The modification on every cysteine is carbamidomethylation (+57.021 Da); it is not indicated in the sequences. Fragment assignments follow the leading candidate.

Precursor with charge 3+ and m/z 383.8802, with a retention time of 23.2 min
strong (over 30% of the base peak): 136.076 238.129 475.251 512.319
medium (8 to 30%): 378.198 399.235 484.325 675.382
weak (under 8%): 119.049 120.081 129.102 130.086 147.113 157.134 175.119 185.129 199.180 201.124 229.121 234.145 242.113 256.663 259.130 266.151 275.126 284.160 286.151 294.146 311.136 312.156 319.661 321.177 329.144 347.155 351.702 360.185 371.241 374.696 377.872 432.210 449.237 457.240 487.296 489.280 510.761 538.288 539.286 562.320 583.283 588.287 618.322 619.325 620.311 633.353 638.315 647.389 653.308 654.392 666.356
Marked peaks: 147.113 y1 +K; 234.145 y2 +S; 321.177 y3 +S; 378.198 y4 +G; 475.251 y5 +P; 238.129 y5 2+; 638.315 y6 +Y; 319.661 y6 2+; 286.151 b2 +RE; 399.235 b3 +L; 512.319 b4 +L; 256.663 b4 2+; 675.382 b5 +Y; 129.102 y1-H2O; 130.086 y1-NH3; 360.185 y4-H2O; 457.240 y5-H2O; 229.121 y5-H2O 2+; 371.241 a3; 484.325 a4; 647.389 a5; 242.113 internal PGS; 329.144 internal PGSS; 136.076 Y immonium
Sequence: RELLYPGSSK
Confidence in the match: very strong, 99%
Modified residues: none; Chemical formula: C51H84N14O16; Calculated monoisotopic mass: 1148.6190 Da; Cleavages seen: 8 of 9; Precursor neutral mass: 1148.619 Da; Order not fixed by the main ion series: R1-E2

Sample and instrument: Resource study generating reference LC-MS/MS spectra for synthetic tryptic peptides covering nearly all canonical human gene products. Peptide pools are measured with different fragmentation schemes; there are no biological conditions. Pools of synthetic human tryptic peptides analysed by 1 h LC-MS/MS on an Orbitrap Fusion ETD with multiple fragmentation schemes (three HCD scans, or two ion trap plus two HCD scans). Experimental condition: run type: standard. Spectra were acquired by HCD fragmentation. Sample: chemically synthesised peptides.